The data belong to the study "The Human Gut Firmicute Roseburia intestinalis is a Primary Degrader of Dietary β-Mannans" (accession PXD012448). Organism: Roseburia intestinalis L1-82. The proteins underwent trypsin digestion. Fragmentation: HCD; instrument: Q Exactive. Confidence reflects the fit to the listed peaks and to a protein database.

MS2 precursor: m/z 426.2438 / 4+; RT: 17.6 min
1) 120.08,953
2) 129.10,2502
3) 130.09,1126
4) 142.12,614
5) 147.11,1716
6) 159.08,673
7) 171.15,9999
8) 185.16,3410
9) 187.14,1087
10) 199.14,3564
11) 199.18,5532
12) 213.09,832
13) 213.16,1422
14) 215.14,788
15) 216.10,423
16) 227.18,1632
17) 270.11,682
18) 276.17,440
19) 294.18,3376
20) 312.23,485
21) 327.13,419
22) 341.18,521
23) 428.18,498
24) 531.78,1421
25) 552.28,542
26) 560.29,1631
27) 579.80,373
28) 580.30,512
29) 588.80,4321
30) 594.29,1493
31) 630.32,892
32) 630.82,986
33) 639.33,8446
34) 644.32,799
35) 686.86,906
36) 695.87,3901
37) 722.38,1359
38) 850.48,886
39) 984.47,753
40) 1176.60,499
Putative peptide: VVILTGGPDKKGNEFK
Assignment confidence: very high
Alternatives: n/a
Modifications: none
Monoisotopic mass: 1700.9461 Da
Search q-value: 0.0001
Organism: Roseburia intestinalis
Fragment annotation: y1 (147.11), y2 (294.18), y5 (594.29), y6 (722.38), y7 (850.48), y9²⁺ (531.78), y10²⁺ (560.29), y11 (1176.60), y11²⁺ (588.80), y12²⁺ (639.33), y13²⁺ (695.87), b2 (199.14), b3 (312.23), y1-H2O (129.10), y1-NH3 (130.09), y2-H2O (276.17), y11-H2O²⁺ (579.80), y12-H2O²⁺ (630.32), y13-H2O²⁺ (686.86), a2 (171.15), TG internal (159.08), VI-CO internal (185.16), LT-CO internal (187.14), IL-CO internal (199.18), PD internal (213.09), VI internal (213.16), LT internal (215.14), TGG internal (216.10), IL internal (227.18), GPD internal (270.11), GGPD internal (327.13), PDK internal (341.18), imm(F) (120.08), y11-H2O²⁺ iso1 (580.30), y12-H2O²⁺ iso1 (630.82)